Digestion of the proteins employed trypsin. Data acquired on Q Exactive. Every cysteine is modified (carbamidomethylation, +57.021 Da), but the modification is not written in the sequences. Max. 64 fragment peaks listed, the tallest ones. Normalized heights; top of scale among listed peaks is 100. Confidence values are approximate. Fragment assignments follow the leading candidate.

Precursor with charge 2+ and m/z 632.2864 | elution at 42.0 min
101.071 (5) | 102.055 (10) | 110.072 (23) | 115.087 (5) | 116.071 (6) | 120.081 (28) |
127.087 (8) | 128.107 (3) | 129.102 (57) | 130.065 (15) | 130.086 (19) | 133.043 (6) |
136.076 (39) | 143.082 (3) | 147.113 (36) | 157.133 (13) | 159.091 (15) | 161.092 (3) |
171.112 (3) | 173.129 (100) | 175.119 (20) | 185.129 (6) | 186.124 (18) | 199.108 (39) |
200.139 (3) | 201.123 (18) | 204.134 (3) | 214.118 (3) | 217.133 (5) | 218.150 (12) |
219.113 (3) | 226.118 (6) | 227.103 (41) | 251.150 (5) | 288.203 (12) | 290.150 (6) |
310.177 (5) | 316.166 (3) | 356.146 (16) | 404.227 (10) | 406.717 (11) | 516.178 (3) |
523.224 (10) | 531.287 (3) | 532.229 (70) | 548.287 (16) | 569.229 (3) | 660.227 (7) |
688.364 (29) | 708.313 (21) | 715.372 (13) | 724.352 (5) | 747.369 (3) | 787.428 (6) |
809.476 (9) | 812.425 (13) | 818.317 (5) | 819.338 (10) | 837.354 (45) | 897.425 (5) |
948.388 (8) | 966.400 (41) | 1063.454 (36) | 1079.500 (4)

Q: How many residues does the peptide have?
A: Residue count: 11.

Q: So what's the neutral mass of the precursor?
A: 1262.558 Da = 2 × (m/z − 1.00728).

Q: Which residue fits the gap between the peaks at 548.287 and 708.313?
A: The difference is 160.026, which corresponds to cysteine (C) with carbamidomethylation, residue mass 160.031.

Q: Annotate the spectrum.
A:
173.13 a2
532.23 y9^2
129.10 y1-18
837.35 y7
227.10 int. PE
966.40 y8
199.11 int. PE-28
147.11 y1
1063.45 y9
708.31 y6
130.09 y1-17
201.12 b2
548.29 y5
356.15 int. PEE
159.09 W immonium
218.15 y2
819.34 y7-18
102.06 E immonium
404.23 y3
523.22 y9-18^2
948.39 y8-18
660.23 int. PEECGS
133.04 C(cam) immonium
516.18 int. PEEC
200.14 y2-18

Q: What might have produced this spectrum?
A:
- SLPEECGSWAK | 99%

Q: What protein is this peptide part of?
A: Pyruvate carboxyltransferase domain-containing protein (DPMN_042806, A0A9D4CZA3), residues 219 to 229.